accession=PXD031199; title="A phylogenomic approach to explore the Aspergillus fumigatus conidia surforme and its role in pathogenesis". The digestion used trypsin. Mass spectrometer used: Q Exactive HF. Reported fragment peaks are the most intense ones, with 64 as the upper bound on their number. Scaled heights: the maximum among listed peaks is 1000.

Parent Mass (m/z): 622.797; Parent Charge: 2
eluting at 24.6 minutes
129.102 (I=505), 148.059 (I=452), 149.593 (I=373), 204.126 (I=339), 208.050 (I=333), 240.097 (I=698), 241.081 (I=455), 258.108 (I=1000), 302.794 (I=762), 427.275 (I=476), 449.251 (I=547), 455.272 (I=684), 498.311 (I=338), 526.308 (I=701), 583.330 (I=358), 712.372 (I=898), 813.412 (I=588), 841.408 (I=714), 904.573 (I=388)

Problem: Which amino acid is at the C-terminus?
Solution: Glutamate (E)

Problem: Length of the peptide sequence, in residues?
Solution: 11 residues in total.

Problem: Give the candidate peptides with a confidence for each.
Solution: RNALAGEEQQE
Probability: 0.99

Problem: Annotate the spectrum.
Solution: [(148.059, "y1"), (258.108, "y2-H2O"), (427.275, "a4"), (455.272, "b4"), (498.311, "a5"), (526.308, "b5"), (583.330, "b6"), (712.372, "b7"), (841.408, "b8")]

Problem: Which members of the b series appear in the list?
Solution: b4, b5, b6, b7 and b8.

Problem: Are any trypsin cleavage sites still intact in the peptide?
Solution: 1, after R1.